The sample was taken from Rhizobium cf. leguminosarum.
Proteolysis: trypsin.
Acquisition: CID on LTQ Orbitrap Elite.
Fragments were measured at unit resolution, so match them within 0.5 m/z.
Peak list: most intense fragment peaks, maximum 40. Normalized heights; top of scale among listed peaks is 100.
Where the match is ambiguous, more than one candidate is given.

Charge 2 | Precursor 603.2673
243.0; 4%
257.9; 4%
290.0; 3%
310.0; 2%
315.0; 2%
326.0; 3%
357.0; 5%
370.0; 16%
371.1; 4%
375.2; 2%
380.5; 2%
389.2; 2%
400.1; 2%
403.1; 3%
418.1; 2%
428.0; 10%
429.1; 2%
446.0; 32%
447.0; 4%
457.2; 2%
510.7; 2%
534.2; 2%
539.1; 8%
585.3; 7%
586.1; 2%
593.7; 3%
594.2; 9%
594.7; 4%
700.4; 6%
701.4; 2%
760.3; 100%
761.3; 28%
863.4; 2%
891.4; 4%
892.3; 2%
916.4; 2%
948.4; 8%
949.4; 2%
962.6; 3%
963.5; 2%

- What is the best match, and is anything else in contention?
  1. GAEGMPEMLDR, very strong

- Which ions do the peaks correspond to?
  y6 at 760.3, b5 at 446.0, y6 iso1 at 761.3, b5-H2O at 428.0, precursor-H2O^2+ at 594.2, y8 at 948.4, y9^2+ at 539.1, y7 at 891.4, b5 iso1 at 447.0, b3 at 257.9, y3 at 403.1, y2 at 290.0, y6^2+ at 380.5, y8 iso1 at 949.4, y4 at 534.2, a5 at 418.1, y7 iso1 at 892.3, b9 at 916.4, b4 at 315.0, b5-H2O iso1 at 429.1

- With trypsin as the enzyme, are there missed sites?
  No.

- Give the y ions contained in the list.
  y2, y3, y4, y6, y7, y8 and y9.

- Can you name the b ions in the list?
  b3, b4, b5 and b9.